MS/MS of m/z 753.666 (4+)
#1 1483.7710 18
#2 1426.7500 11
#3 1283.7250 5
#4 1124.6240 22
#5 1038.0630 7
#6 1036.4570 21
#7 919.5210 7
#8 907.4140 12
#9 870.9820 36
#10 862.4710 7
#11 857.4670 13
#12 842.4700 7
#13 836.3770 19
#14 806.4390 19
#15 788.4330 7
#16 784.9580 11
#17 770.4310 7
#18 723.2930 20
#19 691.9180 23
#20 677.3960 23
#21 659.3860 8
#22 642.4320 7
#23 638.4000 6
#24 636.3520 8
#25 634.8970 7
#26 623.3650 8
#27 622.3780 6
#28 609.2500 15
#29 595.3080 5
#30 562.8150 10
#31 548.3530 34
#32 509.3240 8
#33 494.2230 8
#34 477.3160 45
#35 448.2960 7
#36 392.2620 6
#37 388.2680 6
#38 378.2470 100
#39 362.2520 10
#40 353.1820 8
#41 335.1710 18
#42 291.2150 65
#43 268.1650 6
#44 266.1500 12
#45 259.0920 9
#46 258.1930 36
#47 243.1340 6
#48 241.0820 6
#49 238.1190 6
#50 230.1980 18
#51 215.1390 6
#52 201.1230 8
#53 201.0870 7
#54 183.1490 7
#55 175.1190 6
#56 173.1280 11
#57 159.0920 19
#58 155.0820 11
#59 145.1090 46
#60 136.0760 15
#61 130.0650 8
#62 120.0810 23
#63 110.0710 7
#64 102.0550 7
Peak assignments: 291.2150: y1, 378.2470: y2, 477.3160: y3, 548.3530: y4, 677.3960: y5, 806.4390: y6, 919.5210: y7, 636.3520: y11(2+), 258.1930: b1, 448.2960: b7(2+), 634.8970: b10(2+), 691.9180: b11(2+), 784.9580: b12(2+), 842.4700: b13(2+), 870.9820: b14(2+), 659.3860: y5-H2O, 788.4330: y6-H2O, 862.4710: b14-NH3(2+), 1038.0630: b18-H2O(2+), 230.1980: a1, 155.0820: int. GP, 173.1280: int. SL-CO, 201.0870: int. EA, 201.1230: int. SL, 215.1390: int. TL, 241.0820: int. EE-H2O, 243.1340: int. LE, 259.0920: int. EE, 266.1500: int. PPA, 268.1650: int. PIG, 353.1820: int. PPAS, 595.3080: int. PPASLE, 638.4000: int. PIGTLR, 102.0550: Imm-E, 136.0760: Imm-Y, 159.0920: Imm-W, 145.1090: cleaved tag
Possible identities: {"(itraq4)-IPIGTLRPYLNWN(deam)GPPASLEEAVSK(itraq4)": "very high, 98%"}
Elemental formula: C133[13C]6H219N33[15N]2O39; Calculated monoisotopic mass: 3010.6371 Da; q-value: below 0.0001; Measured neutral mass: 3010.635 Da; Order not fixed by the main ion series: P2-R7, P8-L10, P15-S18

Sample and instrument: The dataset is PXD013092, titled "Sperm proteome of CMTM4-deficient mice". The origin of the sample is Mus musculus. Recorded for this sample: material: sperm; itraq mix: Cmtm4 knockout and wild type. Proteins were subjected to digestion with trypsin. The instrument used was Q Exactive.